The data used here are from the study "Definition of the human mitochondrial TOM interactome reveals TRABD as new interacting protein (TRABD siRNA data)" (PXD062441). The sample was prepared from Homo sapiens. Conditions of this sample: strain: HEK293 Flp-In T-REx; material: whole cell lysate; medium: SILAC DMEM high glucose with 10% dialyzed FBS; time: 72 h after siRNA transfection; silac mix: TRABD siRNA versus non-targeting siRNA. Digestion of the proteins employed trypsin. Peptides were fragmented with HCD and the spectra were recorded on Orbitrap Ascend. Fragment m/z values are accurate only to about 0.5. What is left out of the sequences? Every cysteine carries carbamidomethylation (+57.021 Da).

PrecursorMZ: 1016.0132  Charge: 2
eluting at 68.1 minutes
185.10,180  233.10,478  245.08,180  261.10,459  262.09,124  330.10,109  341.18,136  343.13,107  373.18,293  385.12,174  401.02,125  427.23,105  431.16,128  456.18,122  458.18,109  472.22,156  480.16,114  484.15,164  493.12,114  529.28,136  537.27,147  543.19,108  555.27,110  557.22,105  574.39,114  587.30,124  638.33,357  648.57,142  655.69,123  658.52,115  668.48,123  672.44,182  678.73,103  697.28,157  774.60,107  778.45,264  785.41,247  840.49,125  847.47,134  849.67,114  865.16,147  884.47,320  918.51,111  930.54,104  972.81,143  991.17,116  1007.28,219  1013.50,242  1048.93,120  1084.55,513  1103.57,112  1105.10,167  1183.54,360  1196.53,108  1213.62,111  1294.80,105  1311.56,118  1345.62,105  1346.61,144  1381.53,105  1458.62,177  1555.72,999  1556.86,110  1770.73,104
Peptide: FLSQPFQVAEVFTGHMGK(+8.01) (high)
Modified residues: a heavy SILAC label on K18 | Formula: C88[13C]6H139N21[15N]2O25S | Precursor error: -2.8 ppm | Matched intensity: 51% | Taxon: Homo sapiens | Order taken from the database: F1-L2, S3-Q4, M16-K18
Ions assigned: 233.10 [a2], 261.10 [b2], 330.10 [b3-H2O], 343.13 [y3], 458.18 [b4-H2O], 480.16 [y4], 537.27 [y5], 555.27 [b5-H2O], 638.33 [y6], 778.45 [y14++], 785.41 [y7], 884.47 [y8], 930.54 [b8-NH3], 1007.28 [parent-H2O++], 1013.50 [y9], 1084.55 [y10], 1183.54 [y11], 1311.56 [y12], 1458.62 [y13], 1555.72 [y14], 1556.86 [y14 isotope], 1770.73 [y16]